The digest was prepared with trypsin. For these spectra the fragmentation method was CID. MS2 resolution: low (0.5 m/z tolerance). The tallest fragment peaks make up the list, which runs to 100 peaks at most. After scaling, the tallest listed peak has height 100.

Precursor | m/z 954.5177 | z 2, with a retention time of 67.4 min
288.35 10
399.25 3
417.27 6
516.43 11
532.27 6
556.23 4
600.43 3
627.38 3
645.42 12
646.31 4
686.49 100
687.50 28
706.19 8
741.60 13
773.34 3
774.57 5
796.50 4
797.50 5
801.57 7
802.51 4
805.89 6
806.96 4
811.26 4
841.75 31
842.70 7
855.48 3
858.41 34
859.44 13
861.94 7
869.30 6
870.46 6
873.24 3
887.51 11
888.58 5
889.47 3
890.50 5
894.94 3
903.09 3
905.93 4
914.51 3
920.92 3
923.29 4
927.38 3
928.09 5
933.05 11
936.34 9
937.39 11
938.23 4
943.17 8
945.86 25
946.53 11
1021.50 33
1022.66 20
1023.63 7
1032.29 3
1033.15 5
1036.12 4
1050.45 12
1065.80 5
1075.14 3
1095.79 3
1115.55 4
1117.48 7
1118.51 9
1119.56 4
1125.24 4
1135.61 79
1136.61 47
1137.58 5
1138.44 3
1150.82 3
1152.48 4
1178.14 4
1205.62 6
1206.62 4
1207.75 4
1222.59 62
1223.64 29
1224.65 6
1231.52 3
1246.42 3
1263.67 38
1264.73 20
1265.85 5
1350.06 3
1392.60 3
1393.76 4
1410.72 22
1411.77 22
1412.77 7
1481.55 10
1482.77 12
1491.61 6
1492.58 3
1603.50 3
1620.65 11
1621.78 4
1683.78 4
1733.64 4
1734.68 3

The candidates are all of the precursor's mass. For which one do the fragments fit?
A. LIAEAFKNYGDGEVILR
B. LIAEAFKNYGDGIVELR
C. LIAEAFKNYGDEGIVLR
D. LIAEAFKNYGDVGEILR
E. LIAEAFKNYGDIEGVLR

It is B, LIAEAFKNYGDGIVELR. The b and y ions that match come to 21 for A, 25 for B, 21 for C, 21 for D and 21 for E.

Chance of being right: 0.99
Peak assignments: y6 at 686.49; y10 at 1135.61; b11 at 1222.59; y10 M+1 at 1136.61; y11 at 1263.67; y8 at 858.41; y9 at 1021.50; y15++ at 841.75; b11 M+1 at 1223.64; y6 M+1 at 687.50; y12 M+1 at 1411.77; y12 at 1410.72; y11 M+1 at 1264.73; y9 M+1 at 1022.66; y8 M+1 at 859.44; y13++ at 741.60; b9 at 1050.45; b6 at 645.42; b8 at 887.51; y4 at 516.43; y2 at 288.35; y10-NH3 at 1118.51; y7 at 801.57; y10-H2O at 1117.48; y14++ at 805.89; b8-NH3 at 870.46; b11-NH3 at 1205.62; y3 at 417.27; b8 M+1 at 888.58; y7 M+1 at 802.51; y10-NH3 M+1 at 1119.56; b11-NH3 M+1 at 1206.62; y12-NH3 at 1393.76; b6 M+1 at 646.31; b7 at 773.34; b6-H2O at 627.38